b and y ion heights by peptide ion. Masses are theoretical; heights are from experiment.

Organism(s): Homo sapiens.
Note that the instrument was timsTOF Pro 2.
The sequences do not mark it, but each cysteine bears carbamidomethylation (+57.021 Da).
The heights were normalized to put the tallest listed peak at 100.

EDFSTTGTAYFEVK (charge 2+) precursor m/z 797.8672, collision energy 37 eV
245.077	45	b2
246.181	13	y2
375.224	35	y3
392.145	35	b3
479.177	27	b4
522.292	56	y4
681.273	25	b6
685.356	34	y5
756.393	47	y6
839.342	19	b8
857.440	48	y7
910.379	32	b9
914.462	100	y8
1015.509	38	y9
1073.442	14	b10
1116.557	80	y10
1203.589	18	y11
1220.511	14	b11
1350.658	23	y12

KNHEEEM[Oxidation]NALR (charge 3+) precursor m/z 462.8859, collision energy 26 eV
288.203	44	y2
359.240	47	y3
380.204	100	b3
384.170	60	b6 2+
457.687	64	b7 2+
473.283	77	y4
509.247	21	b4
514.709	49	b8 2+
550.227	48	b9 2+
572.756	26	y9 2+
620.318	29	y5
629.778	59	y10 2+
638.289	55	b5
749.361	48	y6
767.332	59	b6
878.404	42	y7
914.367	19	b7
1007.446	40	y8

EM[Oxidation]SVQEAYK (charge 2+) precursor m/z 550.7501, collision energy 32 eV
277.085	46	b2
310.176	17	y2
364.117	5	b3
381.213	11	y3
463.186	55	b4
510.256	26	y4
638.314	100	y5
720.287	23	b6
737.383	59	y6
791.324	33	b7
824.415	64	y7

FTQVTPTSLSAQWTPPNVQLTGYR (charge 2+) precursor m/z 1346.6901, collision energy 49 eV
377.182	28	b3
395.204	65	y3
577.298	87	b5
609.336	24	y5
737.394	52	y6
862.430	47	b8
975.515	14	b9
1133.584	24	b11
1144.611	100	y10
1245.659	45	y11
1261.642	14	b12
1431.738	26	y12
1447.722	64	b13
1548.769	26	b14
1630.834	25	y14

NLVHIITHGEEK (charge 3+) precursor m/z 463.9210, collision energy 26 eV
276.155	42	y2
327.203	20	b3
396.242	44	b7 2+
407.209	47	y7 2+
462.219	66	y4
464.262	26	b4
493.283	48	b9 2+
532.280	100	y9 2+
577.346	15	b5
581.814	22	y10 2+
599.278	32	y5
638.356	39	y11 2+
700.326	57	y6
791.477	12	b7
813.410	21	y7
926.494	76	y8
1063.553	35	y9

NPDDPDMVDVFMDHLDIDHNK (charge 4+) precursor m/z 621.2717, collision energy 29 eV
398.215	81	y3
442.157	71	b4
496.251	87	y8 2+
513.242	39	y4
553.765	100	y9 2+
619.285	41	y10 2+
626.326	58	y5
654.237	47	b6
692.819	72	y11 2+
741.353	53	y6
742.354	65	y12 2+
785.277	53	b7
799.867	71	y13 2+
849.401	9	y14 2+
854.437	34	y7
884.345	34	b8
914.921	77	y15 2+
999.372	41	b9
1098.441	45	b10
1106.522	41	y9
1697.795	40	y14

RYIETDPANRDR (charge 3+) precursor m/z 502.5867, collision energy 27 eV
316.167	35	y5 2+
364.694	100	y6 2+
422.207	12	y7 2+
433.256	59	b3
446.247	29	y3
472.731	98	y8 2+
560.290	72	y4
562.298	60	b4
593.794	73	y10 2+
631.327	25	y5
666.321	73	b11 2+
675.326	52	y11 2+
728.380	50	y6
778.373	93	b6
946.463	52	b8

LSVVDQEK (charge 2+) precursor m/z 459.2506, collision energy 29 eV
276.155	74	y2
404.214	45	y3
519.241	59	y4
618.309	43	y5
717.378	72	y6
804.410	100	y7

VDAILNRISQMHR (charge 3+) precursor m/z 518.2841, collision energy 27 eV
286.140	28	b3
286.142	5	y4 2+
312.178	24	y2
512.308	33	b5
521.272	52	y8 2+
571.277	25	y4
577.814	58	y9 2+
626.351	30	b6
634.356	81	y10 2+
658.309	13	y5
669.875	100	y11 2+
727.388	83	y12 2+
771.393	32	y6
895.536	18	b8